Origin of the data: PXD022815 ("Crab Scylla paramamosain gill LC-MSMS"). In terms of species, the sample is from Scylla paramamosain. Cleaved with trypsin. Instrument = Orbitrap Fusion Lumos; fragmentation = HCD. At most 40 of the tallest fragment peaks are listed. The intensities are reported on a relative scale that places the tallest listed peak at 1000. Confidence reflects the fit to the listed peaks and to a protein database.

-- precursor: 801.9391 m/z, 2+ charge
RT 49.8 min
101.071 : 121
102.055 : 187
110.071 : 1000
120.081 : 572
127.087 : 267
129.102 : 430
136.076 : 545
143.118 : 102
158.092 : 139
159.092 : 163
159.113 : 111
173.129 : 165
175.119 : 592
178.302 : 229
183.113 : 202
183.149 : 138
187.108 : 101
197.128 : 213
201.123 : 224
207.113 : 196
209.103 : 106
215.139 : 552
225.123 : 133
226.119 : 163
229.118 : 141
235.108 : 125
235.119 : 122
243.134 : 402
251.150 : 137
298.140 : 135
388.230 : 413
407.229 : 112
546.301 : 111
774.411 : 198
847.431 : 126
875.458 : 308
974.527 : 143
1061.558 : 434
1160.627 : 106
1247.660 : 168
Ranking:
  ELLSVSVTGTLDAAAR - very high, 99%
Mods: none
Molecular formula: C68H119N19O25
Calculated mass: 1601.8625 Da
Precursor mass error: +0.7 ppm
Matched intensity: 38%
Backbone bonds with an ion: 9 of 15
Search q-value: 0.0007
Stretches of unproven order: E1-L2, G9-D12
Assignments: 175.119 (y1), 388.230 (y4), 774.411 (y8), 875.458 (y9), 974.527 (y10), 1061.558 (y11), 1160.627 (y12), 1247.660 (y13), 243.134 (b2), 158.092 (y1-NH3), 225.123 (b2-H2O), 102.055 (a1), 215.139 (a2)